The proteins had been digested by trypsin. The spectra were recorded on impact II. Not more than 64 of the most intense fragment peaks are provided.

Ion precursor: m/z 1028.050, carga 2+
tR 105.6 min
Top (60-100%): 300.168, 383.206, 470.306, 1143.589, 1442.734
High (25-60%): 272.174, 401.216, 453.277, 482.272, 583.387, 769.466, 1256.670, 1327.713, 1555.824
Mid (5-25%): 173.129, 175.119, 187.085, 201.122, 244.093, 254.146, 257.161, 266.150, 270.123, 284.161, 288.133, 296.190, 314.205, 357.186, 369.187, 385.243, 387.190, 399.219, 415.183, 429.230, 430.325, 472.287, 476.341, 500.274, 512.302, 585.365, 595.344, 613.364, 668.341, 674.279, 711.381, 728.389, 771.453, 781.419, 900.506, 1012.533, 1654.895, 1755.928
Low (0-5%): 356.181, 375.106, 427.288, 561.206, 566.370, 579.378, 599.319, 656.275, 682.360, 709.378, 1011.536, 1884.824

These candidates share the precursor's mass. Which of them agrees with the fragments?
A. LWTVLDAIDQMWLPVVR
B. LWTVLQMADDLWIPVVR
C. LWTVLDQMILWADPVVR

Which one? A, LWTVLDAIDQMWLPVVR. The matched b and y ions number 16 for A, 11 for B and 11 for C.

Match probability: 0.99
Peak assignments:
470.306  y4
300.168  b2
383.206  b3-H2O
1143.589  y9
1442.734  y12
272.174  a2
401.216  b3
482.272  b4-H2O
1256.670  y10
1555.824  y13
583.387  y5
1327.713  y11
769.466  y6
453.277  y4-NH3
500.274  b4
900.506  y7
1755.928  y15
173.129  internal TV-CO
288.133  internal WT
1654.895  y14
472.287  a4
429.230  internal TVLD
613.364  b5
201.122  internal TV
399.219  internal VLDA
781.419  b7-H2O
270.123  internal WT-H2O
314.205  internal TVL
244.093  internal DQ
728.389  b6
175.119  y1
257.161  y2-NH3
1011.536  y8-NH3
561.206  internal DQMW
566.370  y5-NH3